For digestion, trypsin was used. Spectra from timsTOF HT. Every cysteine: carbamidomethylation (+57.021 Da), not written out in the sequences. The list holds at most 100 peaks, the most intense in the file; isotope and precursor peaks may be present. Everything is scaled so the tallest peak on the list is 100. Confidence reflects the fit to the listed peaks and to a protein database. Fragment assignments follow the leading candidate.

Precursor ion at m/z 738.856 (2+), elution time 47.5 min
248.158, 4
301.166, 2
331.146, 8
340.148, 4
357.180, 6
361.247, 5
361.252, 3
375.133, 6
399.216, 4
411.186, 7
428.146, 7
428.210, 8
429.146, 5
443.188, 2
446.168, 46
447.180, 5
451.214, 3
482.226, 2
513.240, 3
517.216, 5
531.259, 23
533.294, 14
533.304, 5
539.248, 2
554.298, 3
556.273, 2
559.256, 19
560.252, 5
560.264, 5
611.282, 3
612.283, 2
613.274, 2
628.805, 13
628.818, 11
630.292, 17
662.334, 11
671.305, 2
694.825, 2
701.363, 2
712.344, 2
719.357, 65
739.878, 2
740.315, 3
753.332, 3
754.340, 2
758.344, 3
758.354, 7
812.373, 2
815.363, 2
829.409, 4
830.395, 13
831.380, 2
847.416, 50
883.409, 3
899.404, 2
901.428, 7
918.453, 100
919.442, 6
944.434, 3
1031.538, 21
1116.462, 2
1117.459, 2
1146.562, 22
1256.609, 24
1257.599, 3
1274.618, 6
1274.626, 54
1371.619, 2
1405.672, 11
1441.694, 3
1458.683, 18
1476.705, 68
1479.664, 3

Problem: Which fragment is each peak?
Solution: 248.158 (y2 +TK) | 361.247 (y3 +L) | 533.294 (y5 +GD) | 662.334 (y6 +E) | 719.357 (y7 +G) | 847.416 (y8 +Q) | 918.453 (y9 +A) | 1031.538 (y10 +I) | 1146.562 (y11 +D) | 1274.626 (y12 +Q) | 1405.672 (y13 +M) | 331.146 (b3 +AMQ) | 446.168 (b4 +D) | 559.256 (b5 +I) | 630.292 (b6 +A) | 758.354 (b7 +Q) | 815.363 (b8 +G) | 1116.462 (b11 +EGD) | 829.409 (y8-18) | 830.395 (y8-17) | 901.428 (y9-17) | 451.214 (y9-17^2+) | 1256.609 (y12-18) | 628.805 (y12-18^2+) | 694.825 (y13-17^2+) | 613.274 (b6-17) | 531.259 (a5) | 1476.705 (prec) | 357.180 (internal QDI) | 375.133 (internal MQD) | 560.264 (b5 iso1) | 1117.459 (b11 iso1)

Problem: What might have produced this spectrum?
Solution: AMQDIAQGEGDLTK (high, 99%)

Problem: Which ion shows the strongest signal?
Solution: You are looking at y9 at m/z 918.453, which corresponds to the last 9 residues (AQGEGDLTK), charge 1+.

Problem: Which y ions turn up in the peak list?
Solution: y2, y3, y5, y6, y7, y8, y9, y10, y11, y12 and y13.

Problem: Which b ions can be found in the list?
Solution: b3, b4, b5, b6, b7, b8 and b11.

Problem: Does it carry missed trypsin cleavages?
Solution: None were missed.